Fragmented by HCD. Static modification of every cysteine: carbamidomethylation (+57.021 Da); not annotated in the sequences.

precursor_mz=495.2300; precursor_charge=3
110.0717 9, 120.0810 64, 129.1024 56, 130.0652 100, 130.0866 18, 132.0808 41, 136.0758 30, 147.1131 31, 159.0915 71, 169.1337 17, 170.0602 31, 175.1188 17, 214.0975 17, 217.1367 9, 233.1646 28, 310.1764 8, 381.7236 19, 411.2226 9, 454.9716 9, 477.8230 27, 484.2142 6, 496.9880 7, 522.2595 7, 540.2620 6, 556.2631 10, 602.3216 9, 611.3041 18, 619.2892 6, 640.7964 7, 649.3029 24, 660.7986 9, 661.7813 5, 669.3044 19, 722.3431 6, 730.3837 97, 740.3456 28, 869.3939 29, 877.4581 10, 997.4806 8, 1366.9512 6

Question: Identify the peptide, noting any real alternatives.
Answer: WWNKEEAETYK
ID confidence: very likely
Other candidates: n/a

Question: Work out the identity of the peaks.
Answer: {"129.1024": "y1-H2O", "130.0866": "y1-NH3", "136.0758": "imm. Y", "147.1131": "y1", "159.0915": "imm. W", "310.1764": "y2", "411.2226": "y3", "522.2595": "y4-H2O", "540.2620": "y4", "556.2631": "y9(2+)", "611.3041": "y5", "640.7964": "y10-NH3(2+)", "649.3029": "y10(2+)", "669.3044": "b10(2+)", "722.3431": "y6-H2O", "740.3456": "y6", "869.3939": "y7", "997.4806": "y8"}